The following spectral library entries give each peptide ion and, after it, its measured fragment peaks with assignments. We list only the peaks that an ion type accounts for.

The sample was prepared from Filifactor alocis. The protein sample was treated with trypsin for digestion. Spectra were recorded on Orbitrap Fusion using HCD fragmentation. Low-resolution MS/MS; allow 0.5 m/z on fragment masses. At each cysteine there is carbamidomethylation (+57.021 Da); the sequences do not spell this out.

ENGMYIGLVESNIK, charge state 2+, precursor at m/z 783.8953
  216.13:5 <a2>
  226.10:11 <b2-H2O>
  243.12:5 <y2-NH3>
  244.16:10 <b2>
  260.12:8 <y2>
  283.15:20 <b3-H2O>
  301.09:23 <b3>
  414.11:22 <b4-H2O>
  432.11:5 <b4>
  461.20:17 <y4>
  577.03:12 <b5-H2O>
  590.26:21 <y5>
  662.34:5 <y12^2>
  689.32:22 <y6>
  690.39:4 <y6+i>
  747.36:4 <b7-H2O>
  802.38:17 <y7>
  803.31:7 <y7+i>
  859.32:100 <y8>
  860.39:35 <y8+i>
  972.46:60 <y9>
  973.48:23 <y9+i>
  1135.52:34 <y10>
  1136.58:22 <y10+i>
  1323.52:10 <y12>
  1324.55:8 <y12+i>
Confidence: almost certain